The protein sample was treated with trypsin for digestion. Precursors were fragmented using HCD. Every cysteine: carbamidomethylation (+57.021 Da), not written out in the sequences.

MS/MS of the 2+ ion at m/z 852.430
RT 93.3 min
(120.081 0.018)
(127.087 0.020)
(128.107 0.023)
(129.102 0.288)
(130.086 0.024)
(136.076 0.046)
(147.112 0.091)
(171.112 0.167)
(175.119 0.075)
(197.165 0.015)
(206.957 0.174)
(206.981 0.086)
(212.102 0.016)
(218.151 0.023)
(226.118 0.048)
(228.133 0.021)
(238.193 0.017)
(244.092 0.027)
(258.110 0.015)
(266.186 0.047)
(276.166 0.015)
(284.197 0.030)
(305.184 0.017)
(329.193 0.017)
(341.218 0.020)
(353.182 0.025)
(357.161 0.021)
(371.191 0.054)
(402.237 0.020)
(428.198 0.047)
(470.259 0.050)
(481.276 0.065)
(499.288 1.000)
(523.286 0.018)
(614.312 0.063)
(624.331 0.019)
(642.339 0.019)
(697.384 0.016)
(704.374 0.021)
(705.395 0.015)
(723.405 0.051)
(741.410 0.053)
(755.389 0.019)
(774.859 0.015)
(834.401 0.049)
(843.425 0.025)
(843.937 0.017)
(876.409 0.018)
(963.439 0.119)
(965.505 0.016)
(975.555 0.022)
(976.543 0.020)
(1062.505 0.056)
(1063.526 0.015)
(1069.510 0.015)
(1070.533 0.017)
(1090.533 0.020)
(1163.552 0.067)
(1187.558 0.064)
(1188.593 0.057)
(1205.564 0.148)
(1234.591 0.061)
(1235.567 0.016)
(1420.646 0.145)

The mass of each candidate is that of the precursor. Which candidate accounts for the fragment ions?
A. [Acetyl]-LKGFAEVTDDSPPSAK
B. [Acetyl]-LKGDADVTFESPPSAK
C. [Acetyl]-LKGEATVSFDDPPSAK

Chosen: C ([Acetyl]-LKGEATVSFDDPPSAK). Ion matches (b and y): 9 for A, 9 for B and 19 for C.

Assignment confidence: 0.99
Fragment matches: 147.112 (y1), 218.151 (y2), 305.184 (y3), 402.237 (y4), 499.288 (y5), 614.312 (y6), 876.409 (y8), 963.439 (y9), 1062.505 (y10), 1163.552 (y11), 1234.591 (y12), 1420.646 (y14), 284.197 (b2), 341.218 (b3), 470.259 (b4), 642.339 (b6), 741.410 (b7), 1090.533 (b10), 1205.564 (b11), 129.102 (y1-18), 130.086 (y1-17), 481.276 (y5-18), 266.186 (b2-18), 523.286 (b5-18), 624.331 (b6-18), 723.405 (b7-18), 1187.558 (b11-18), 128.107 (a1), 843.425 (precursor-18^2), 258.110 (int GEA), 353.182 (int PPSA), 120.081 (F immonium)